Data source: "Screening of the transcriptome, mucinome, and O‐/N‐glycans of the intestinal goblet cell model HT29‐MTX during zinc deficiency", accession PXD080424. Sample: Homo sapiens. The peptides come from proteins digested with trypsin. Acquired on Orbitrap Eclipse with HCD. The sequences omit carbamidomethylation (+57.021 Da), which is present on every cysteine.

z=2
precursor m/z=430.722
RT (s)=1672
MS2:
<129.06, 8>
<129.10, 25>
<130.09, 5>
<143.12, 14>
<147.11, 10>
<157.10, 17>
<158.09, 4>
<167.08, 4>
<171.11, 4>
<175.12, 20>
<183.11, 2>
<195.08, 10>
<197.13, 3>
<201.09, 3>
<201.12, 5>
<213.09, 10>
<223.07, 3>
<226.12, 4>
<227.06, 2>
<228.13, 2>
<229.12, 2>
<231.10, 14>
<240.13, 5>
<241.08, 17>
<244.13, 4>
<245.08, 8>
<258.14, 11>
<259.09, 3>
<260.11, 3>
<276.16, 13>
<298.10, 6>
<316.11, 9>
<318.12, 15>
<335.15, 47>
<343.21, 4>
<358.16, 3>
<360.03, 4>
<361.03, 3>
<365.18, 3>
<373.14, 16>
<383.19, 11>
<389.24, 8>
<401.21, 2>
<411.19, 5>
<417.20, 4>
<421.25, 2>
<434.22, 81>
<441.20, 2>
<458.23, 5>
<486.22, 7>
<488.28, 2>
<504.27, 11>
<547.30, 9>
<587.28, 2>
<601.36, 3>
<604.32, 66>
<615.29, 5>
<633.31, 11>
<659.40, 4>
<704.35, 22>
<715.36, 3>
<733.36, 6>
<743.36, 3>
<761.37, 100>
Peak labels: y1 at 147.11; y2 at 276.16; y3 at 389.24; y4 at 504.27; y5 at 633.31; y6 at 704.35; y7 at 761.37; b2 at 157.10; b3 at 228.13; y1-NH3 at 130.09; y2-H2O at 258.14; y7-H2O at 743.36; a2 at 129.10; internal-GAED at 373.14
Candidate peptides:
  VGAEDIEK | almost certain
Modified residues: none | Chemical formula: C36H61N9O15 | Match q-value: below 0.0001 | Protein: Tumor necrosis factor receptor superfamily member 11B (TNFRSF11B, O00300) | Neutral mass: 859.429 Da | Order taken from the database: none
Apparently also in the isolation window: EEGLVCR [z=2] - y1 at 175.12; b2 at 259.09; b3 at 316.11; y2 at 335.15; y3 at 434.22; y4 at 547.30; y5 at 604.32; y6 at 733.36